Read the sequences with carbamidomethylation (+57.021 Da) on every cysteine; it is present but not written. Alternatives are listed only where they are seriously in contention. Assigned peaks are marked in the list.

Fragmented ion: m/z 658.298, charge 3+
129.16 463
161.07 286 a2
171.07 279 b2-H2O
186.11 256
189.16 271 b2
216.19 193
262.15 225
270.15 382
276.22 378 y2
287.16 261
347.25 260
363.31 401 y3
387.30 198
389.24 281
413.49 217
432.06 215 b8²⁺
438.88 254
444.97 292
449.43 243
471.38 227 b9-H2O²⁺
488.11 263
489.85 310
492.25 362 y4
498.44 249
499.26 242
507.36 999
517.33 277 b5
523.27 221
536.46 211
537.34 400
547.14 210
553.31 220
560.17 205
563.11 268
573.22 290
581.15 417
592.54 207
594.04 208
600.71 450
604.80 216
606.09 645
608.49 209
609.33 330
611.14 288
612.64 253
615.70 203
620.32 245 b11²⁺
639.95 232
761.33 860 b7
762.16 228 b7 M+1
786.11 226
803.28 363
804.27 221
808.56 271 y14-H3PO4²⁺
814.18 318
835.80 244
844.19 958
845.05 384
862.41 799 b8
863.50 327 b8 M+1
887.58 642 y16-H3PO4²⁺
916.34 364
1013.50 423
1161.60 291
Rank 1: TSATREDTPLS[+79.9663]QNESTR
P(correct): 98%
PTMs: phosphorylation on S11
Monoisotopic mass: 1971.8535 Da
Backbone bonds with an ion: 8 of 16
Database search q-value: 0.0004
Organism: Saccharomyces cerevisiae
Observed mass: 1971.872 Da
Order not shown by the fragments: T1-S2, A3-R5, E6-D7, P9-S11, Q12-N13, T16-R17

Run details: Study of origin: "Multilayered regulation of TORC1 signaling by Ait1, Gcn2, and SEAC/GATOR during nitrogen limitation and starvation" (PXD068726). Material from Saccharomyces cerevisiae was analysed. Digestion was done with trypsin. Tandem mass spectra were obtained on Orbitrap Fusion Lumos. Low-resolution MS/MS; allow 0.5 m/z on fragment masses.